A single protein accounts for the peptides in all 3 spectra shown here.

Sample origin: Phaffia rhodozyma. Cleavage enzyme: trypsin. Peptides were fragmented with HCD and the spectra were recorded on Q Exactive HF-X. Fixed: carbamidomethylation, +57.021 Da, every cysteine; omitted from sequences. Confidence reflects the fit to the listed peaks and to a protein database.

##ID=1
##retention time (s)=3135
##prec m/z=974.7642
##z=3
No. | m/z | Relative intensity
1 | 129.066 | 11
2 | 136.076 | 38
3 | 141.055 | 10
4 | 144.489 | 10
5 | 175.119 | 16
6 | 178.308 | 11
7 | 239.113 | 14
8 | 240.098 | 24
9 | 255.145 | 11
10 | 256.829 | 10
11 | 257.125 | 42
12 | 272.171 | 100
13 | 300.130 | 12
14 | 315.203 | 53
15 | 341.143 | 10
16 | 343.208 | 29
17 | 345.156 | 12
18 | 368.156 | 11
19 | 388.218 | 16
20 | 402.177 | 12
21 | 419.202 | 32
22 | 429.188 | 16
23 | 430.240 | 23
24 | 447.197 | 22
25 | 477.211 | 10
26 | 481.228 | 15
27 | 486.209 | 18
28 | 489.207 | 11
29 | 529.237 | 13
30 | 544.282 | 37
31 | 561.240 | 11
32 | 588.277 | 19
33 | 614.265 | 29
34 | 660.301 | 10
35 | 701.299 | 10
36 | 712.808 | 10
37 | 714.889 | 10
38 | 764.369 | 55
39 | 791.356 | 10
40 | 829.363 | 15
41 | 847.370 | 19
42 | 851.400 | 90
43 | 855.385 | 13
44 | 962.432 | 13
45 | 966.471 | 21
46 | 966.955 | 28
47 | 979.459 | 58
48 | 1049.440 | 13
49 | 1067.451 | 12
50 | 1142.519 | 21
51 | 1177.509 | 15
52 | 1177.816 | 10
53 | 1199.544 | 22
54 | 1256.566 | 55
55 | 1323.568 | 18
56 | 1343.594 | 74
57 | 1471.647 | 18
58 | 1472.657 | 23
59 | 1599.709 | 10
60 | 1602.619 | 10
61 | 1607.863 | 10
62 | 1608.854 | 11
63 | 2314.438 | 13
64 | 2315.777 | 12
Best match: GGAGGFGGASQGYQQQQSGGYQSGYNSAPR [secure]
Interpreted peaks:
| m/z | ion |
|---|---|
| 129.07 | int GA |
| 136.08 | imm Y |
| 175.12 | y1+ |
| 255.15 | y2-NH3+ |
| 257.13 | int QQ |
| 272.17 | y2+ |
| 300.13 | b5+ |
| 343.21 | y3+ |
| 419.20 | a6+ |
| 429.19 | b6-H2O+ |
| 430.24 | y4+ |
| 447.20 | b6+ |
| 477.21 | int QGYQ |
| 481.23 | y9-H2O++ |
| 486.21 | b7-H2O+ |
| 544.28 | y5+ |
| 561.24 | b8+ |
| 614.27 | b9-H2O+ |
| 701.30 | b10-H2O+ |
| 764.37 | y7+ |
| 791.36 | y15-H2O++ |
| 829.36 | b11-H2O+ |
| 847.37 | b11+ |
| 851.40 | y8+ |
| 855.39 | y16-H2O++ |
| 962.43 | y9-NH3+ |
| 979.46 | y9+ |
| 1049.44 | b13-H2O+ |
| 1067.45 | b13+ |
| 1142.52 | y10+ |
| 1177.51 | b14-H2O+ |
| 1199.54 | y11+ |
| 1256.57 | y12+ |
| 1323.57 | b15+ |
| 1343.59 | y13+ |
| 1471.65 | y14+ |
| 1472.66 | y14+ iso1 |
| 1599.71 | y15+ |

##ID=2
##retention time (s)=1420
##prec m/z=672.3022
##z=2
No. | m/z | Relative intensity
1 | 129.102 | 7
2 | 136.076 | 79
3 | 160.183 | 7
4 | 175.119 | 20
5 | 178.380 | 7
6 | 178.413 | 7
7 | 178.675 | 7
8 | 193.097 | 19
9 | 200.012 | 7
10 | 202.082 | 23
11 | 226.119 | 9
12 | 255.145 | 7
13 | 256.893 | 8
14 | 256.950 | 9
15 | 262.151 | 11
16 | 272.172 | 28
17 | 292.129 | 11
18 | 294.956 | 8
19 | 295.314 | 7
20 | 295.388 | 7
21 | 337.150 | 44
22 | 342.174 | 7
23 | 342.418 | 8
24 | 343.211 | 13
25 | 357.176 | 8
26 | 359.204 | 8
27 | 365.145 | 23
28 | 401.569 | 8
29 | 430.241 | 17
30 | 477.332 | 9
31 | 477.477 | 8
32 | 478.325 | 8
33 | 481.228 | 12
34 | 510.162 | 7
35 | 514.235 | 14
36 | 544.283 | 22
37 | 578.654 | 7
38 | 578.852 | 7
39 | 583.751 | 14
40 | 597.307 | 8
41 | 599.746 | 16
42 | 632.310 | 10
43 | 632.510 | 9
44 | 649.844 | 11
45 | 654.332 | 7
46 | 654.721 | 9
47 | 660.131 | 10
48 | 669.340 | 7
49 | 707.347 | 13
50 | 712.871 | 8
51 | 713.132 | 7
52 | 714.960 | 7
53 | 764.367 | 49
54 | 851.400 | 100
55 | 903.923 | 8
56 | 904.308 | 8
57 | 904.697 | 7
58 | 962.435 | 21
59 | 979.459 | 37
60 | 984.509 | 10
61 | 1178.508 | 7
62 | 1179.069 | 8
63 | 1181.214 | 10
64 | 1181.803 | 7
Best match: SGGYQSGYNSAPR [secure]
Interpreted peaks:
| m/z | ion |
|---|---|
| 136.08 | imm Y |
| 175.12 | y1+ |
| 202.08 | b3+ |
| 255.15 | y2-NH3+ |
| 272.17 | y2+ |
| 292.13 | int YQ |
| 337.15 | a4+ |
| 343.21 | y3+ |
| 365.15 | b4+ |
| 430.24 | y4+ |
| 481.23 | y9-H2O++ |
| 544.28 | y5+ |
| 707.35 | y6+ |
| 764.37 | y7+ |
| 851.40 | y8+ |
| 962.44 | y9-NH3+ |
| 979.46 | y9+ |

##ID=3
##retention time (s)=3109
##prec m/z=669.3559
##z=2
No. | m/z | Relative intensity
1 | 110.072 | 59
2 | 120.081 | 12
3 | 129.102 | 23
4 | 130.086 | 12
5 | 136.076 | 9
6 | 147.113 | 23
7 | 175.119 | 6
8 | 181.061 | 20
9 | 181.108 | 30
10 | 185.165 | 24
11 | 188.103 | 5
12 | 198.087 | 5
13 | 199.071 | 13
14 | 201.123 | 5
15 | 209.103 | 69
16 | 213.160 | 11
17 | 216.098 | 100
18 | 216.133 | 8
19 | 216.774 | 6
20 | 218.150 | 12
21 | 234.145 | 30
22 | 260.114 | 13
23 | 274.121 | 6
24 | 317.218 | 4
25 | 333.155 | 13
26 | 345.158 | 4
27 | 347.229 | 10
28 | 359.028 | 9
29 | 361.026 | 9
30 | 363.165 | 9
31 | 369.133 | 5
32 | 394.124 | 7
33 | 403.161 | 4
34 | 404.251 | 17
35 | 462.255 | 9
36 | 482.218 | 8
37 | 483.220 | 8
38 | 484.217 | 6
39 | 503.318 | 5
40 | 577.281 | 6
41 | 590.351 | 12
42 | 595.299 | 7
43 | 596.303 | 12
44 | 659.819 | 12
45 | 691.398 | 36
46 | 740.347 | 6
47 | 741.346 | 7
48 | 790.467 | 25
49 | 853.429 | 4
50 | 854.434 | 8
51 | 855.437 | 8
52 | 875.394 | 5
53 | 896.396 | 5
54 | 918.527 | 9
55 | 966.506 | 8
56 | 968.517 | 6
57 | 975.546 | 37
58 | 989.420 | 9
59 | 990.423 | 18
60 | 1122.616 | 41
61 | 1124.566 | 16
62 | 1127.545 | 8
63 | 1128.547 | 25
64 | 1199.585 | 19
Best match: SQFGQVTSVSVAK [secure]
Interpreted peaks:
| m/z | ion |
|---|---|
| 120.08 | imm F |
| 129.10 | y1-H2O+ |
| 130.09 | y1-NH3+ |
| 147.11 | y1+ |
| 188.10 | a2+ |
| 198.09 | b2-H2O+ |
| 199.07 | b2-NH3+ |
| 201.12 | y2-NH3+ |
| 216.10 | b2+ |
| 218.15 | y2+ |
| 317.22 | y3+ |
| 333.16 | int QFG |
| 345.16 | b3-H2O+ |
| 363.17 | b3+ |
| 403.16 | b4-NH3+ |
| 404.25 | y4+ |
| 503.32 | y5+ |
| 590.35 | y6+ |
| 691.40 | y7+ |
| 790.47 | y8+ |
| 918.53 | y9+ |
| 975.55 | y10+ |
| 1122.62 | y11+ |

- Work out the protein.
  Ps16 protein (A0A0F7SR68).

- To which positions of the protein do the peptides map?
  GGAGGFGGASQGYQQQQSGGYQSGYNSAPR (85-114), SGGYQSGYNSAPR (102-114), SQFGQVTSVSVAK (146-158).

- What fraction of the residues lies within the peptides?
  18% coverage, from 43 of 238 residues.